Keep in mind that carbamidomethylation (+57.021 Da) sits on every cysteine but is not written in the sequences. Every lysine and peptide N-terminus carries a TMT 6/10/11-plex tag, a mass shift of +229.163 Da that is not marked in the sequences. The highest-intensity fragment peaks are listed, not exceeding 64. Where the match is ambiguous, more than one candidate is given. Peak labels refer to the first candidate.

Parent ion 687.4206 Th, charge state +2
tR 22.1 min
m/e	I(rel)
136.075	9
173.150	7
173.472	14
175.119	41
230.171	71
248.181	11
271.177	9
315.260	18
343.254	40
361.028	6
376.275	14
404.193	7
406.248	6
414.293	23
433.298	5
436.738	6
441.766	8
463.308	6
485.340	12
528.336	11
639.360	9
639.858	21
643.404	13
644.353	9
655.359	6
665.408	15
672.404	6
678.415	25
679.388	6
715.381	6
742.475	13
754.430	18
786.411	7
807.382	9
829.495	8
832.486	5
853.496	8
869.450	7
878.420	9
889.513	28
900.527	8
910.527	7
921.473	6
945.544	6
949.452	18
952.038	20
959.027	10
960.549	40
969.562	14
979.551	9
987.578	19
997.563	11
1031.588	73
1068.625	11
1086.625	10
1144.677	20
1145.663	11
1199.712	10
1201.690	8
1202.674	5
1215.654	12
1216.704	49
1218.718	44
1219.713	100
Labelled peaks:
y1 175.119
intact tag 230.171
y2-NH3 271.177
a1 315.260
b1 343.254
b2 414.293
y9-NH3++ 436.738
b5 643.404
prec-H2O++ 678.415
b6 742.475
b7 829.495
y8 832.486
y9 889.513
b8 900.527
y10 960.549
b9-H2O 969.562
b9 987.578
y11 1031.588
b10-H2O 1068.625
b10 1086.625
b11 1199.712
Candidate sequences:
  LAAGTVSASVLR, probability 99%
Modifications: only the fixed ones; Molecular formula: C57[13C]4H109N16[15N]O18; Calculated mass: 1372.8241 Da; Intensity explained: 45%; Source protein: Uncharacterized protein (CHLRE_14g630847v5, A8IUU3); Protein positions: 77-88; Organism: Chlamydomonas reinhardtii; Observed mass: 1372.827 Da

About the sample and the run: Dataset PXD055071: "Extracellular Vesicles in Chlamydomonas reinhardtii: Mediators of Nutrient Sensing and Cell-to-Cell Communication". The sample was prepared from Chlamydomonas reinhardtii. Sample details: material: extracellular vesicles from culture medium. Digestion protease: trypsin. MS instrument: Orbitrap Fusion | fragmentation: HCD.